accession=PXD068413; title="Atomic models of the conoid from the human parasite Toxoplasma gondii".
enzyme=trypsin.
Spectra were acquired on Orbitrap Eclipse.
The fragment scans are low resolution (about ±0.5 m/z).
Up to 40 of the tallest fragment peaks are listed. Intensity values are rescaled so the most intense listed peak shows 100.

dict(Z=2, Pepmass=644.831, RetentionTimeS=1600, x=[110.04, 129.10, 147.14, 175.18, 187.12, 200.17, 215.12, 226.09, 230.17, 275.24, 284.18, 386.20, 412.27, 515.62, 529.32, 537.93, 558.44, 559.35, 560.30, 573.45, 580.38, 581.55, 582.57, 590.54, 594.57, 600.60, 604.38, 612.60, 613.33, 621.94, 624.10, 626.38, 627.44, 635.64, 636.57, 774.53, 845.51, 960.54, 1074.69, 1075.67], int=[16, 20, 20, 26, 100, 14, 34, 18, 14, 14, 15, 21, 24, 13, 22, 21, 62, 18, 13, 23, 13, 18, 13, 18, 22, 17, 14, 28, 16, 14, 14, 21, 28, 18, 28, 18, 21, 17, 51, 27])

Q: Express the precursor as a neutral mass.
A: 1287.647 Da; that is (m/z − 1.00728) times 2.

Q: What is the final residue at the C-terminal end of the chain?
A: It is lysine (K).

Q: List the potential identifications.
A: TLNDATDPWKK
P(correct): 99%

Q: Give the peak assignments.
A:
  147.14 y1+
  275.24 y2+
  558.44 y4+
  774.53 y6+
  845.51 y7+
  960.54 y8+
  1074.69 y9+
  537.93 y9++
  594.57 y10++
  215.12 b2+
  129.10 y1-H2O+
  187.12 a2+
  559.35 y4+ isotope
  1075.67 y9+ isotope

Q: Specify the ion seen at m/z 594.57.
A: m/z 594.57 is due to y10++, that is, the last 10 residues (LNDATDPWKK), charge 2+.

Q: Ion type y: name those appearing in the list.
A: y1, y2, y4, y6, y7, y8, y9 and y10.

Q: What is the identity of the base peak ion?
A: The peak at m/z 187.12 comes from a2+, that is, the first 2 residues (TL), charge 1+, minus CO.